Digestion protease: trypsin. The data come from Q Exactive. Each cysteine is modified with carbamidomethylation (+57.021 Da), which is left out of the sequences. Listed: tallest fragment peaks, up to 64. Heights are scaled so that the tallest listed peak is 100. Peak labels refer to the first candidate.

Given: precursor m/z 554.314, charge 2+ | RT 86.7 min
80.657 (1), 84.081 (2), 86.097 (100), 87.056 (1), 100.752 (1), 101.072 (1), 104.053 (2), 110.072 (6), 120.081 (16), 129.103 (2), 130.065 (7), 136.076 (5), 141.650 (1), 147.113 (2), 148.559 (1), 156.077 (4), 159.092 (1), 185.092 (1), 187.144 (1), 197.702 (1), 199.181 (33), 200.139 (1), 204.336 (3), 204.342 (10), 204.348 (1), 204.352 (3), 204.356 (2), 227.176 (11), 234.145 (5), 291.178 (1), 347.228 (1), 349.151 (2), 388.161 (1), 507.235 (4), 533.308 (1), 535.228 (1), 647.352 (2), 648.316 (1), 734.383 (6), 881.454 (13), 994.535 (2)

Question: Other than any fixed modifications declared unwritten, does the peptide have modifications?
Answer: The answer is no.

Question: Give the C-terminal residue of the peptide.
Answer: The residue is lysine (K).

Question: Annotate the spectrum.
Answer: 147.113 y1+ +K, 234.145 y2+ +S, 347.228 y3+ +L, 533.308 y4+ +W, 647.352 y5+ +N, 734.383 y6+ +S, 881.454 y7+ +F, 994.535 y8+ +L, 227.176 b2+ +IL, 129.103 y1-H2O+, 199.181 a2+, 349.151 internal FSN, 388.161 internal SNW, 535.228 internal FSNW, 84.081 immonium K-NH3, 86.097 immonium L/I, 87.056 immonium N, 120.081 immonium F, 159.092 immonium W

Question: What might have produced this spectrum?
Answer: ILFSNWLSK (99%)

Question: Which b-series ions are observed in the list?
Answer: b2.